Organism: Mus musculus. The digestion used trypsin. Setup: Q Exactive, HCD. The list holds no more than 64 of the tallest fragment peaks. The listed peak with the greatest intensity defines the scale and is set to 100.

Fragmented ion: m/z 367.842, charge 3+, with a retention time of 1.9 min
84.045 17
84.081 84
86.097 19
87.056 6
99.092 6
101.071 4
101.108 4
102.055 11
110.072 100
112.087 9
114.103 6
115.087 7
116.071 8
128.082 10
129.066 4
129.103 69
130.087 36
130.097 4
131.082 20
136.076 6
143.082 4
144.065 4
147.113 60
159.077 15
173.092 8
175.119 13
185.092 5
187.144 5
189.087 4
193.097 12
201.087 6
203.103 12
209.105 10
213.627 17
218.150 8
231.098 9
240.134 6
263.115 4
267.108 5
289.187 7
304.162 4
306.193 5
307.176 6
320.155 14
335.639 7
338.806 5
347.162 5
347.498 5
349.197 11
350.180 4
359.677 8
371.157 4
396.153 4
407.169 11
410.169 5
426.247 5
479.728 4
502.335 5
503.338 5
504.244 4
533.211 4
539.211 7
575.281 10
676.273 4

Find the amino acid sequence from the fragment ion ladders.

The neutral mass of the precursor (m/z 367.842, 3+) is 1100.504 Da.

Stepping through the y ions from the C-terminus, beginning from water plus a proton (19.018):
y1 147.113: +128.095 = K
y2 218.150: +71.037 = A
y3 289.187: +71.037 = A
y4 426.247: +137.060 = H
Step from the last y ion to MH+: 675.26 = a gap of unknown composition

Beginning at a proton (1.007), read the b ions from the N-terminus:
b1 144.065: +143.058 = T with the terminal +42.01
b3 410.169: +266.104 = possibly E + H
b4 539.211: +129.042 = E
b5 676.273: +137.062 = H

From these steps alone: (+42.01)-T<266.104>EHHAAK.

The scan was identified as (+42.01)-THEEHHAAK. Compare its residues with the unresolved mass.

Gap 266.104 -> HE (266.102)
Whole peptide: calculated 1100.500 Da, measured 1100.504.

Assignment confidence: 99%
Identified fragments: 147.113 y1, 218.150 y2, 289.187 y3, 426.247 y4, 213.627 y4 2+, 479.728 y8 2+, 320.155 y8 3+, 144.065 b1, 410.169 b3, 539.211 b4, 676.273 b5, 407.169 b6 2+, 129.103 y1-H2O, 130.087 y1-NH3, 263.115 b2-H2O, 116.071 a1, 396.153 int(HEE), 533.211 int(HEEH), 84.045 E-H2O immonium, 84.081 K-NH3 immonium, 101.108 K immonium, 102.055 E immonium, 110.072 H immonium